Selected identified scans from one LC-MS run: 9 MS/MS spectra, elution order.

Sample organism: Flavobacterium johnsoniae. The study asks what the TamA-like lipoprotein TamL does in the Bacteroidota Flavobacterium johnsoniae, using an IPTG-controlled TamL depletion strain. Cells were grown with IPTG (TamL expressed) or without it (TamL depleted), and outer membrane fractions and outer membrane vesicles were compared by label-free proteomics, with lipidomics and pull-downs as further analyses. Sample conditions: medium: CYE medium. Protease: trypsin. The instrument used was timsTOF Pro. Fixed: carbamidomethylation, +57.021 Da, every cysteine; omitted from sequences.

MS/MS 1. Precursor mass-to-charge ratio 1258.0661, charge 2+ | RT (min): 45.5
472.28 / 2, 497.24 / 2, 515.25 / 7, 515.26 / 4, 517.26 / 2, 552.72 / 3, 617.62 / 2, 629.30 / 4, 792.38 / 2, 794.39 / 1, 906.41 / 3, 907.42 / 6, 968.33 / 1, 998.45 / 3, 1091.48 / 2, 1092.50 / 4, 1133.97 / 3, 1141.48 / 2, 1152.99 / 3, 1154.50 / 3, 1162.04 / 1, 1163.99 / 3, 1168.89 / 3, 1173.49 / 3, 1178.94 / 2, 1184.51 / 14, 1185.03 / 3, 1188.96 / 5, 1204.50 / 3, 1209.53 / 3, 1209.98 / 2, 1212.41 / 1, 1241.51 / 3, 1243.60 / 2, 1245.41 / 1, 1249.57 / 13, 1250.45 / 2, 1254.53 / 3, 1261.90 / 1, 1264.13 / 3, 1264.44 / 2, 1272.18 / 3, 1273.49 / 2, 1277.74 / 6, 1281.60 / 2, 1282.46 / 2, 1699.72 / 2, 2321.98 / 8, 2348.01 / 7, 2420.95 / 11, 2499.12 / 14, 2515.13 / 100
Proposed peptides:
* SAVTIQESNTTEYANNYNPENR, 0.90
Explained intensity: 49%; Cleavages seen: 8 of 21; Order not shown by the fragments: S1-I5, Q6-S8, N9-E12, A14-N15, P19-R22
Fragment assignments: 472.28 = b5, 497.24 = y4-H2O, 515.25 = y4, 629.30 = y5, 792.38 = y6, 906.41 = y7, 1091.48 = y9, 1243.60 = b12-H2O, 1249.57 = precursor-NH3 2+, 1254.53 = y10, 1699.72 = y14, 2515.13 = precursor

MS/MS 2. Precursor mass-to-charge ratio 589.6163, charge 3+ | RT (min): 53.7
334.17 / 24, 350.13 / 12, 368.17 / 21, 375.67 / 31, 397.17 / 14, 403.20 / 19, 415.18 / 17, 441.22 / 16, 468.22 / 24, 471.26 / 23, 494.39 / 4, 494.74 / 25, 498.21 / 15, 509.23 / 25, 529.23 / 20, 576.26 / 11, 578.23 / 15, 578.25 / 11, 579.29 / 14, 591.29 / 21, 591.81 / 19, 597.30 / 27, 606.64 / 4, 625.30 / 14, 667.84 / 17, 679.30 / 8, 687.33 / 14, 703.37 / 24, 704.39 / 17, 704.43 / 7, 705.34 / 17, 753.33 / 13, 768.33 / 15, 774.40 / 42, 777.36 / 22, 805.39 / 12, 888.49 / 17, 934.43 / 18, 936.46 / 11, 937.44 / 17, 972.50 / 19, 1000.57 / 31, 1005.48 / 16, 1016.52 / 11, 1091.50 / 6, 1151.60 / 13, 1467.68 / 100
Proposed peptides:
* ADIDYALAEAHTTYGR, 0.90
Explained intensity: 27%; Cleavages seen: 7 of 15; Order not shown by the fragments: A1-I3, A6-L7, A10-H11, T12-R16
Fragment assignments: 350.13 = int(DYA), 397.17 = b4-H2O, 403.20 = y7 2+, 415.18 = b4, 578.25 = b5, 597.30 = y5, 805.39 = y7, 934.43 = y8, 1005.48 = y9, 1467.68 = y13

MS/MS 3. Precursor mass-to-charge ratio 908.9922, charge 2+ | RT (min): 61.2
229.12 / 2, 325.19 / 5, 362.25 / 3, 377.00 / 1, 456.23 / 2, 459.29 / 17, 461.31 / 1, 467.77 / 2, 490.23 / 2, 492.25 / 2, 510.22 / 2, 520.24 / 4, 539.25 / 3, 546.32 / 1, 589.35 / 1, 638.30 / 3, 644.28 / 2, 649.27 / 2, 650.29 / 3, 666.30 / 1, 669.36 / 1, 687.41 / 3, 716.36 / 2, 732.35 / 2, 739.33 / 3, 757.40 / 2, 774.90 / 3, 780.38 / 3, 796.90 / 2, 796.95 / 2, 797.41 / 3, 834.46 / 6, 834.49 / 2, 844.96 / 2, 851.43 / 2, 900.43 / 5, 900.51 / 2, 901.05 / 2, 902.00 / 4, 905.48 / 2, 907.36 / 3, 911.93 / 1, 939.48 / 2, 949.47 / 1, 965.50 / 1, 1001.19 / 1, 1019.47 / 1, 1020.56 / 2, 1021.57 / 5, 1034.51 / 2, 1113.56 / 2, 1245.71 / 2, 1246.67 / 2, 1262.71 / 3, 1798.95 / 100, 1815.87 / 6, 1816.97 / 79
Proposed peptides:
* QPVETEISVFVEPSKK, 0.99
Explained intensity: 39%; Cleavages seen: 8 of 15; Order not shown by the fragments: P2-V3, E4-T5, E6-I7, S8-V9, V11-E12, S14-K16
Fragment assignments: 325.19 = b3, 362.25 = y3, 459.29 = y4, 687.41 = y6, 780.38 = b7-NH3, 797.41 = b7, 834.46 = y7, 844.96 = y15 2+, 965.50 = b9-H2O, 1020.56 = y9, 1113.56 = b10-NH3, 1262.71 = y11, 1816.97 = precursor

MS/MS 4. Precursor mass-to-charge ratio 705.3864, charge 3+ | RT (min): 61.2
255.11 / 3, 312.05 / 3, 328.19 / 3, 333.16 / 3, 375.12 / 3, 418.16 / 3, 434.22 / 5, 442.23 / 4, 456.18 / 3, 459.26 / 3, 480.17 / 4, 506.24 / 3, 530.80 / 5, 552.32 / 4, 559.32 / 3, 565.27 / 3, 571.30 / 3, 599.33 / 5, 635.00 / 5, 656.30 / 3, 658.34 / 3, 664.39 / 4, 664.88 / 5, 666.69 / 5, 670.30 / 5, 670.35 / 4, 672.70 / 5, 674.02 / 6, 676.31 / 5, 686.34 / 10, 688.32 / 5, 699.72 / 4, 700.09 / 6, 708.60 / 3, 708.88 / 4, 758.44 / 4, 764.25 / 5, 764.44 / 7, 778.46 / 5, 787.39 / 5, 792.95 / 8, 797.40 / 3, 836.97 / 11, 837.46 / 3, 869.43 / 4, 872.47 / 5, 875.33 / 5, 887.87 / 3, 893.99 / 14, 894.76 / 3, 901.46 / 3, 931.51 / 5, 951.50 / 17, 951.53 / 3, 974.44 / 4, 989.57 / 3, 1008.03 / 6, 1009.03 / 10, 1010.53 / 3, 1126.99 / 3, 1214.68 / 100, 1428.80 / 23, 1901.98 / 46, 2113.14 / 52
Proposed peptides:
* VLDDSGVTIPGANVTLKETGK, 0.99
Explained intensity: 54%; Cleavages seen: 12 of 20; Order not shown by the fragments: D4-S5, N13-K17, E18-K21
Fragment assignments: 328.19 = b3, 375.12 = int(DDSG), 434.22 = y4, 530.80 = y10 2+, 559.32 = y11 2+, 599.33 = y12-NH3 2+, 658.34 = a7, 664.39 = y13 2+, 686.34 = b7, 699.72 = precursor-NH3 3+, 758.44 = y7-H2O, 764.44 = y15 2+, 787.39 = b8, 792.95 = y16 2+, 893.99 = y18 2+, 951.50 = y19 2+, 989.57 = y9, 1008.03 = y20 2+, 1214.68 = y12, 1428.80 = y14, 1901.98 = y19

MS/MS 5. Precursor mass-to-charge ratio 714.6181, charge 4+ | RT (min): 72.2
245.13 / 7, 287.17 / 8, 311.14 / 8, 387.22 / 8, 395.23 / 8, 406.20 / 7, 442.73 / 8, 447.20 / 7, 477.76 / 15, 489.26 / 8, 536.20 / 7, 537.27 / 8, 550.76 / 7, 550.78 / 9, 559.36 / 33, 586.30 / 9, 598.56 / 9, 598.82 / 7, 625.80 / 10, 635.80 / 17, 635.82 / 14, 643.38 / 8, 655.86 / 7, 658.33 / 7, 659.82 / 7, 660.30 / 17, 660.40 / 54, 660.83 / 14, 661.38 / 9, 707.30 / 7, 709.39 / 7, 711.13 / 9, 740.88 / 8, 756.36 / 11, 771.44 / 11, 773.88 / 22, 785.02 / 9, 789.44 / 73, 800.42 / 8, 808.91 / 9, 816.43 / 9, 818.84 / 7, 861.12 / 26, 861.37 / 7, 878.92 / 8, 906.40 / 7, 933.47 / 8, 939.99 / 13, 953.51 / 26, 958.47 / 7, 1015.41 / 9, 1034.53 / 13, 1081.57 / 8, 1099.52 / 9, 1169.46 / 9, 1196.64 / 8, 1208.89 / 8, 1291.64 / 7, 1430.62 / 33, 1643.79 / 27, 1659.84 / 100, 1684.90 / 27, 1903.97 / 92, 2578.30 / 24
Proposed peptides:
* YIGLKDENTHFLDLPFYETGQVKK, 0.90
Explained intensity: 49%; Cleavages seen: 10 of 23; Order not shown by the fragments: Y1-N8, L12-D13, P15-F16, G20-K24
Fragment assignments: 311.14 = int(FY), 395.23 = y7 2+, 559.36 = y5, 586.30 = b10 2+, 598.82 = y10 2+, 643.38 = y6-NH3, 659.82 = b11 2+, 660.40 = y6, 771.44 = y7-H2O, 773.88 = b13 2+, 789.44 = y7, 933.47 = b8, 1034.53 = b9, 1081.57 = y9-H2O, 1196.64 = y10, 1659.84 = b14, 1684.90 = y14, 1903.97 = b16

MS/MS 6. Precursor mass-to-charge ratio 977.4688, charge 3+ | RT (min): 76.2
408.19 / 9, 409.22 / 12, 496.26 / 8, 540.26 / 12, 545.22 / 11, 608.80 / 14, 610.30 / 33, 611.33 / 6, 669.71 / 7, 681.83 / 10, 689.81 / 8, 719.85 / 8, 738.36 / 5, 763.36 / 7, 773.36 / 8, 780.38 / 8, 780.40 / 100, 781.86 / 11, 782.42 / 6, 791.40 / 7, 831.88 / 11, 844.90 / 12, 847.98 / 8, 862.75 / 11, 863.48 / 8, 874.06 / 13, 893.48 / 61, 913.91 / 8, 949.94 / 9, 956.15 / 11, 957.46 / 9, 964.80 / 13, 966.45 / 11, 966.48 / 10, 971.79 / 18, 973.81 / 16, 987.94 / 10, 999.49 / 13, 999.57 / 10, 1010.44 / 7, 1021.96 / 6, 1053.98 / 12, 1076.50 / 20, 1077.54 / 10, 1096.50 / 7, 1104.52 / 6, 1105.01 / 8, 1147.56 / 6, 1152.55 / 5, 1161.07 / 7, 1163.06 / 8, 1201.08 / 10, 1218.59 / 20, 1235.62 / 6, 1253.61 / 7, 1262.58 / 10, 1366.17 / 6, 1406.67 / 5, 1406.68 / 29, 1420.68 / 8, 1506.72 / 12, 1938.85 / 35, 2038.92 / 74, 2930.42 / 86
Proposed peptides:
* SNGDRLELNPFYSSDENVLGLNSSFR, 0.90
Explained intensity: 44%; Cleavages seen: 11 of 25; Order not shown by the fragments: S1-R5, L6-N9, P10-Y12, S13-D15, E16-N17, S24-R26
Fragment assignments: 409.22 = y3, 496.26 = y4, 540.26 = b10-NH3 2+, 610.30 = y5, 738.36 = b13-H2O 2+, 763.36 = y7-NH3, 780.40 = y7, 781.86 = b14-H2O 2+, 893.48 = y8, 957.46 = y17-H2O 2+, 966.45 = y17 2+, 971.79 = precursor-NH3 3+, 999.49 = b9, 1010.44 = b18-H2O 2+, 1104.52 = b20 2+, 1152.55 = b21-NH3 2+, 1161.07 = b21 2+, 1201.08 = y21 2+, 1218.59 = y11-NH3, 1235.62 = y11, 1406.67 = b12, 1420.68 = y13-NH3, 1506.72 = y14-H2O, 1938.85 = b17

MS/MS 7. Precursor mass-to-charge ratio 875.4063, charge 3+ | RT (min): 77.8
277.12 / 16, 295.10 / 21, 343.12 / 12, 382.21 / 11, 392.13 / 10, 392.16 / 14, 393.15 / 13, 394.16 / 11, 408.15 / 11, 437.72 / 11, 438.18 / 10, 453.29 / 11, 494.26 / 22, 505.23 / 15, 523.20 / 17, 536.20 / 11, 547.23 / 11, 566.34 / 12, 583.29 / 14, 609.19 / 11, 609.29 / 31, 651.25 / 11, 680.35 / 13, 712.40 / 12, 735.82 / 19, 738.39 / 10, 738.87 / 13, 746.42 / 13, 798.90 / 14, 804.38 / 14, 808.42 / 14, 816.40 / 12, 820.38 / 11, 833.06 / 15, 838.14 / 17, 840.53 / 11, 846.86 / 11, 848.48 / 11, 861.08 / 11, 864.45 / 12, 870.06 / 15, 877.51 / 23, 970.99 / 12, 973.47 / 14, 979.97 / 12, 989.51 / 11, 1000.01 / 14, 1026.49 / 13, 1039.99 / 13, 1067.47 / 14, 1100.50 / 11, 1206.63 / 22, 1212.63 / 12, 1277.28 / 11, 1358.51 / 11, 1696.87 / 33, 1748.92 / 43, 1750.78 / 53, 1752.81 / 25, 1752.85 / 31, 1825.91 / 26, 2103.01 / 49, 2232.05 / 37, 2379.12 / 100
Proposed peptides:
* MNFEYNETQSMIAQSIKDFAEK, 0.90
Explained intensity: 28%; Cleavages seen: 7 of 21; Order not shown by the fragments: M1-N2, Y5-N6, T8-K17, F19-K22
Fragment assignments: 494.26 = y4, 536.20 = int(EYNE), 609.29 = y5, 1358.51 = b11-NH3, 1696.87 = y15, 1825.91 = y16, 2103.01 = y18, 2232.05 = y19, 2379.12 = y20

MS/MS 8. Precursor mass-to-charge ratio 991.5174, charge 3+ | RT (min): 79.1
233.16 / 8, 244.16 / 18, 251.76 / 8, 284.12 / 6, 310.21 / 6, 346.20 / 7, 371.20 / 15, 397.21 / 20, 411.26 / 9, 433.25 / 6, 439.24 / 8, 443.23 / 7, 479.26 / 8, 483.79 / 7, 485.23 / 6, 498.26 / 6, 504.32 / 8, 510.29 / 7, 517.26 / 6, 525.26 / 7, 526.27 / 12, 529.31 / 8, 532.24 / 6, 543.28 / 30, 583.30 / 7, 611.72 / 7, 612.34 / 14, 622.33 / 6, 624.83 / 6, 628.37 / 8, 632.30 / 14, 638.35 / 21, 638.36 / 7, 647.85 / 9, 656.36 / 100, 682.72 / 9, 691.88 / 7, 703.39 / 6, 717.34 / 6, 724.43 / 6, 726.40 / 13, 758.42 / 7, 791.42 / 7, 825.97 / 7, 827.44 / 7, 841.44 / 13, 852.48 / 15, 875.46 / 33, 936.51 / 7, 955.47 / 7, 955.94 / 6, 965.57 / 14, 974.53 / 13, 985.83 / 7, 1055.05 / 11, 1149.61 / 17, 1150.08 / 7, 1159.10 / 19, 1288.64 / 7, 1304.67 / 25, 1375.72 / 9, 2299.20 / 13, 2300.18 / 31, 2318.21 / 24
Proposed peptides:
* TALEQLPVLTSTGANTAGCLVNGEAFLPK, 0.90
Explained intensity: 54%; Cleavages seen: 10 of 28; Order not shown by the fragments: T1-Q5, P7-V8, T10-T16, G18-L20, N22-A25, F26-L27, P28-K29
Fragment assignments: 244.16 = y2, 310.21 = int(LPV), 397.21 = b4-H2O, 411.26 = int(PVLT), 479.26 = y9-NH3 2+, 504.32 = y4, 525.26 = b5-H2O, 543.28 = b5, 628.37 = a6, 638.35 = b6-H2O, 656.36 = b6, 852.48 = b8, 875.46 = y8, 965.57 = b9, 974.53 = y9, 985.83 = precursor-NH3 3+, 1150.08 = y23-H2O 2+, 1159.10 = y23 2+, 1304.67 = y12, 1375.72 = y13, 2299.20 = y23-H2O, 2300.18 = y23-NH3

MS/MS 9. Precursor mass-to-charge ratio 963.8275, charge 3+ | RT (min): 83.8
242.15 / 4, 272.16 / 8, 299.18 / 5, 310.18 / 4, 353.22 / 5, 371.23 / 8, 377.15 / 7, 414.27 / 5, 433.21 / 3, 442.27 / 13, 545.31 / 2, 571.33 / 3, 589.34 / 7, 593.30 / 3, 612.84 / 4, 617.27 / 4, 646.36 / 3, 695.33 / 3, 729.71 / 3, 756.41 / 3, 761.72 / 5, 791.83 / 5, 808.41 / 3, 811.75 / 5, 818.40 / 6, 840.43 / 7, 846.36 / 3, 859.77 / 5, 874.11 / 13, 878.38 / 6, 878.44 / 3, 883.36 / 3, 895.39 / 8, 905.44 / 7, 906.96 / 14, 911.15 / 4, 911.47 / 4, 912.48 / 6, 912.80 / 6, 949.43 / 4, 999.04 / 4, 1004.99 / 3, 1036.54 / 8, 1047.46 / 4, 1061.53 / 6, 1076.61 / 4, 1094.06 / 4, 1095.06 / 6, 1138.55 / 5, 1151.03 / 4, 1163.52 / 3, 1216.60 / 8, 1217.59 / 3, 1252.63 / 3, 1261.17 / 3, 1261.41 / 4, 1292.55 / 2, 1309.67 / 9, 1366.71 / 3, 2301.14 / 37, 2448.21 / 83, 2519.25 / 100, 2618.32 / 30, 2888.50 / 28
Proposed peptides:
* SALVAFDNFIADFPGTPLKEDALFYK, 0.90
Explained intensity: 60%; Cleavages seen: 7 of 25; Order not shown by the fragments: S1-L3, D7-N8, F9-E20, D21-F24, Y25-K26
Fragment assignments: 272.16 = b3, 310.18 = y2, 353.22 = b4-H2O, 371.23 = b4, 377.15 = int(FDN), 414.27 = a5, 433.21 = int(VAFD), 442.27 = b5, 571.33 = b6-H2O, 589.34 = b6, 756.41 = y6, 818.40 = b8, 1036.54 = y18 2+, 1061.53 = b10-NH3, 1309.67 = y23 2+, 2301.14 = y20, 2448.21 = y21, 2519.25 = y22, 2618.32 = y23